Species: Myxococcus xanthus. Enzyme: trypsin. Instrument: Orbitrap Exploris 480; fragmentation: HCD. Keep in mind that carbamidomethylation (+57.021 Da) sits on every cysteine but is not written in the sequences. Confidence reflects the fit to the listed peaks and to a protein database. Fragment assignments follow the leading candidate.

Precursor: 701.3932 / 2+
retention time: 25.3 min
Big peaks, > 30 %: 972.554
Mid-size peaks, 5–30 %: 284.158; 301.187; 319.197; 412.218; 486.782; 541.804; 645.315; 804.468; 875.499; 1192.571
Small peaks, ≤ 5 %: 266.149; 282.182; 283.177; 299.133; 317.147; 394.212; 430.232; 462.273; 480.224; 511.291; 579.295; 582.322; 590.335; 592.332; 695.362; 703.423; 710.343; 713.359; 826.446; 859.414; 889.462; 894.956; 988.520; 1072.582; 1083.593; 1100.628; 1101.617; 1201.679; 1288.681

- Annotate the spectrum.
  b3-H2O at 284.158, internal STQ at 317.147, b4-H2O at 412.218, b4 at 430.232, y4 at 462.273, y9(2+) at 486.782, internal PATLQ at 511.291, y10-H2O(2+) at 541.804, y5 at 590.335, y11-H2O(2+) at 592.332, y6 at 703.423, y7 at 804.468, y8 at 875.499, y9 at 972.554, y10-NH3 at 1083.593, y10 at 1100.628, y11 at 1201.679, y12 at 1288.681

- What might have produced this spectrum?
  #1 ISTQPATLQAMLK [very high]

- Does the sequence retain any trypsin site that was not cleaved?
  None present.